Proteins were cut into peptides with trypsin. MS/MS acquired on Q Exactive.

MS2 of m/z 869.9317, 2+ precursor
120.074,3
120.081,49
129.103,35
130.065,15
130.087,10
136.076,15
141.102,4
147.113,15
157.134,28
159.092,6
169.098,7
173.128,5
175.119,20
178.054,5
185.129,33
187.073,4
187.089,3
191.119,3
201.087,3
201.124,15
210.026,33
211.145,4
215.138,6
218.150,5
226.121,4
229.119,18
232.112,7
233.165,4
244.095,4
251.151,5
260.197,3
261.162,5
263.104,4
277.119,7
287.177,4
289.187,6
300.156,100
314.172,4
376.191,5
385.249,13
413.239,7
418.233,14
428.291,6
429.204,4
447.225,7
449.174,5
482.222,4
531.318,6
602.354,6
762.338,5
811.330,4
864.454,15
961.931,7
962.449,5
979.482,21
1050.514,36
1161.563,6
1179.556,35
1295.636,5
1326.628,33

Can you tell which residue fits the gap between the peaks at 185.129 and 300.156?
The difference is 115.027, which corresponds to aspartate (D), residue mass 115.027.

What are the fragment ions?
147.113 y1 +K | 218.150 y2 +A | 289.187 y3 +A | 418.233 y4 +E | 531.318 y5 +L | 602.354 y6 +A | 864.454 y8 +FD | 979.482 y9 +D | 1050.514 y10 +A | 1179.556 y11 +E | 1326.628 y12 +F | 185.129 b2 +AL | 300.156 b3 +D | 413.239 b4 +L | 129.103 y1-H2O | 130.087 y1-NH3 | 201.124 y2-NH3 | 962.449 y9-NH3 | 1161.563 y11-H2O | 157.134 a2 | 385.249 a4 | 187.073 internal AD | 201.087 internal EA | 229.119 internal LD | 233.165 internal LF-CO | 261.162 internal LF | 263.104 internal DF | 277.119 internal FE | 314.172 internal ALE | 447.225 internal FDAL | 120.081 imm(F)

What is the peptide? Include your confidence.
ALDLFEADFDALEAAK
Confidence in the match: secure
Could also be: none

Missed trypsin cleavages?
No missed cleavages.

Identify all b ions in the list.
b2, b3 and b4.

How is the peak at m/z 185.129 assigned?
m/z: 185.129 | Ion: b2 | Description: the first 2 residues (AL), charge 1+